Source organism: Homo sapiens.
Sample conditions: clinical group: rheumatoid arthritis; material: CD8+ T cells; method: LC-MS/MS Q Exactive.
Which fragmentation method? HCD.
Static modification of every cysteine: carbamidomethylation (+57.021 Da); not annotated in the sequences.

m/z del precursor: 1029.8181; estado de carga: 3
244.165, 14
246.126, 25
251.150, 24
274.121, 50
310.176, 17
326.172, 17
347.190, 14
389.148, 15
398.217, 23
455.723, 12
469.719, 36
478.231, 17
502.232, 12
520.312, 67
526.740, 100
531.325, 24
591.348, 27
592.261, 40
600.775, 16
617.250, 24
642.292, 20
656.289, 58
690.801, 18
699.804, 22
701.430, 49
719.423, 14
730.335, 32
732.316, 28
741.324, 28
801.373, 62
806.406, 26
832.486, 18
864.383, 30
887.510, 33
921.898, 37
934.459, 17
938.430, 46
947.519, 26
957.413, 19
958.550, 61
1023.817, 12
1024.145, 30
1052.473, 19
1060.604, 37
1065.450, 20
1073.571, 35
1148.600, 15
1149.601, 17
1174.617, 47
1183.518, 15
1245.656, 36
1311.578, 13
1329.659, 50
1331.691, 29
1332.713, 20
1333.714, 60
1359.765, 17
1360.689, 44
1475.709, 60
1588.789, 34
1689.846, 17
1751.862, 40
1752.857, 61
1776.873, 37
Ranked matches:
- SDREEIAHNMQSTLDDATDAWGIKVER (confidence 99%)
Calculated monoisotopic mass: 3086.4363 Da
Error: -1.3 ppm
From protein: Stomatin (STOM, P27105)
Peaks accounted for:
244.165, 14 "unknown"
246.126, 25 "unknown"
251.150, 24 "unknown"
274.121, 50 "unknown"
310.176, 17 "unknown"
326.172, 17 "unknown"
347.190, 14 "unknown"
389.148, 15 "unknown"
398.217, 23 "unknown"
455.723, 12 "unknown"
469.719, 36 "b8++"
478.231, 17 "unknown"
502.232, 12 "unknown"
520.312, 67 "unknown"
526.740, 100 "b9++"
531.325, 24 "y4"
591.348, 27 "unknown"
592.261, 40 "b10++"
600.775, 16 "unknown"
617.250, 24 "b5"
642.292, 20 "unknown"
656.289, 58 "b11++"
690.801, 18 "b12-H2O++"
699.804, 22 "b12++"
701.430, 49 "y6"
719.423, 14 "unknown"
730.335, 32 "b6"
732.316, 28 "unknown"
741.324, 28 "b13-H2O++"
801.373, 62 "b7"
806.406, 26 "unknown"
832.486, 18 "unknown"
864.383, 30 "b15++"
887.510, 33 "y7"
921.898, 37 "b16++"
934.459, 17 "unknown"
938.430, 46 "b8"
947.519, 26 "unknown"
957.413, 19 "b17++"
958.550, 61 "y8"
1023.817, 12 "p-H2O+++"
1024.145, 30 "p-NH3+++"
1052.473, 19 "b9"
1060.604, 37 "unknown"
1065.450, 20 "b19++"
1073.571, 35 "y9"
1148.600, 15 "unknown"
1149.601, 17 "unknown"
1174.617, 47 "y10"
1183.518, 15 "b10"
1245.656, 36 "y11"
1311.578, 13 "b11"
1329.659, 50 "unknown"
1331.691, 29 "unknown"
1332.713, 20 "unknown"
1333.714, 60 "unknown"
1359.765, 17 "unknown"
1360.689, 44 "y12"
1475.709, 60 "y13"
1588.789, 34 "y14"
1689.846, 17 "y15"
1751.862, 40 "unknown"
1752.857, 61 "unknown"
1776.873, 37 "y16"